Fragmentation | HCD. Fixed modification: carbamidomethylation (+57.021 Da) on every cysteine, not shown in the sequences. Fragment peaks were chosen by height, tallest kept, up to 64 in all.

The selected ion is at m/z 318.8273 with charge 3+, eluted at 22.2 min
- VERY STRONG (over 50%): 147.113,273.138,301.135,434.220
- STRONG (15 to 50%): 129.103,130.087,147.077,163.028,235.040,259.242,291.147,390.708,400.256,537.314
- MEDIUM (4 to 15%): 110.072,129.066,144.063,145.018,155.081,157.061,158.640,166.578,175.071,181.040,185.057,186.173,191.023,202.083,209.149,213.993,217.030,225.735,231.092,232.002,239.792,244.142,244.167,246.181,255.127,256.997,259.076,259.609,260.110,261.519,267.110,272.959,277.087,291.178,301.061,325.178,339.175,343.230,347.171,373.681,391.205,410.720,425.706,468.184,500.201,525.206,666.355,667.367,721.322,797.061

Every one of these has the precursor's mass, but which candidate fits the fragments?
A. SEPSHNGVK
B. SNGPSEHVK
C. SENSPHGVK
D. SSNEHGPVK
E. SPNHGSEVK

D, i.e. SSNEHGPVK. How many b and y ions match? 3 for A, 4 for B, 4 for C, 9 for D and 3 for E.

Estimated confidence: high, 99%
Explained peaks:
- 110.072: immonium H
- 129.103: y1-H2O
- 130.087: y1-NH3
- 147.077: a2
- 147.113: y1
- 157.061: b2-H2O
- 175.071: b2
- 246.181: y2
- 343.230: y3
- 390.708: y7++
- 400.256: y4
- 425.706: y8-NH3++
- 434.220: y8++
- 468.184: SNEH internal
- 537.314: y5
- 666.355: y6